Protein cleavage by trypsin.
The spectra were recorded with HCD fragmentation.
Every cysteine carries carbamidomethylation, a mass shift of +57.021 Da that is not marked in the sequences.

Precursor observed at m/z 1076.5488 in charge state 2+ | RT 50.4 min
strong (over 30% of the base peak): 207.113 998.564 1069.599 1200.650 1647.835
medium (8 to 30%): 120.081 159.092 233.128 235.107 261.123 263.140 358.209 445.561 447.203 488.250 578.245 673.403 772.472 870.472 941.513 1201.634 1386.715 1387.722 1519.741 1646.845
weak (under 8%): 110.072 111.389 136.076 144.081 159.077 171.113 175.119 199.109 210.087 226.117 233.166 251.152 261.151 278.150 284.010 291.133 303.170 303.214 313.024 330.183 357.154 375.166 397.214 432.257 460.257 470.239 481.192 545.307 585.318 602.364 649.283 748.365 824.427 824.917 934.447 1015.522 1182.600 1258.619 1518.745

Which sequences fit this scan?
* SFIGTPYWMAPEVAAVERK [firm]

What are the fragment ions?
y9 998.564, y10 1069.599, a2 207.113, y14 13C 1647.835, y11 1200.650, int. PY 261.123, y14 1646.845, int. PY-CO 233.128, int. PYW 447.203, b2 235.107, y12 13C 1387.722, y12 1386.715, F immonium 120.081, int. PYWM 578.245, y7 772.472, W immonium 159.092, y6 673.403, b5-H2O 488.250, y2 303.214, Y immonium 136.076, int. PYWMA 649.283, b3-H2O 330.183, b8-H2O 934.447, int. IG 171.113, int. TP 199.109, b7-H2O 748.365, y3 432.257, int. YWM 481.192, int. GT 159.077, y5 602.364

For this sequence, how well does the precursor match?
A theoretical m/z of 1076.5484 puts the error at +0.3 ppm.